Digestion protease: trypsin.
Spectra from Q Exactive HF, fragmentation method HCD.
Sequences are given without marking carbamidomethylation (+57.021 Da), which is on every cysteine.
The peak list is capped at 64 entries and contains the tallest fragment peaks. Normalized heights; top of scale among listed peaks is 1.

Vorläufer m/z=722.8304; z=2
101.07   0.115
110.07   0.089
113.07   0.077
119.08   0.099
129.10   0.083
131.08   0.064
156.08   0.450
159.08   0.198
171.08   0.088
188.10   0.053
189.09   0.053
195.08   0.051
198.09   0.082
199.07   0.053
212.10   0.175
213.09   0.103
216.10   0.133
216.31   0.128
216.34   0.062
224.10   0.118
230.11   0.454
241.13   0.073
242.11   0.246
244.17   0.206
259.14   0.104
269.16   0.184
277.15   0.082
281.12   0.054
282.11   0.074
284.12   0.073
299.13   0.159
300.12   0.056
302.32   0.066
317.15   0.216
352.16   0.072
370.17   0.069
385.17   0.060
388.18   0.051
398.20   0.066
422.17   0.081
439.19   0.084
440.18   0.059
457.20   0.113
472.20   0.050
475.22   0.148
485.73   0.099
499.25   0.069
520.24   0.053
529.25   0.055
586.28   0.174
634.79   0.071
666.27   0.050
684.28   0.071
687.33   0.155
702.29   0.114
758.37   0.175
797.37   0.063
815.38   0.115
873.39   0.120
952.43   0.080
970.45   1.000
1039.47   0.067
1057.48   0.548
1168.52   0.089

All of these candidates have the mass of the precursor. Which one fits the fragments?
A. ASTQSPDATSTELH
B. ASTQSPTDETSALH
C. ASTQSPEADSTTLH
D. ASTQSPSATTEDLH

Result: A, ASTQSPDATSTELH.

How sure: almost certain, 99%
Peak labels:
  101.07 Imm-Q
  110.07 Imm-H
  131.08 a2+
  156.08 y1+
  159.08 b2+
  171.08 internal ST-H2O
  188.10 internal QS-CO
  189.09 internal ST
  198.09 internal QS-H2O
  212.10 internal TQ-H2O
  213.09 internal PD
  216.10 internal QS
  230.11 internal TQ
  242.11 b3-H2O+
  269.16 y2+
  282.11 internal SPD-H2O
  284.12 internal PDA
  299.13 internal STQ-H2O
  300.12 internal SPD
  317.15 internal STQ
  370.17 b4-H2O+
  385.17 internal PDAT
  388.18 b4+
  398.20 y3+
  457.20 b5-H2O+
  472.20 internal PDATS
  475.22 b5+
  485.73 y9++
  499.25 y4+
  520.24 y10-H2O++
  529.25 y10++
  586.28 y5+
  634.79 y12-H2O++
  687.33 y6+
  758.37 y7+
  873.39 y8+
  952.43 y9-H2O+
  970.45 y9+
  1039.47 y10-H2O+
  1057.48 y10+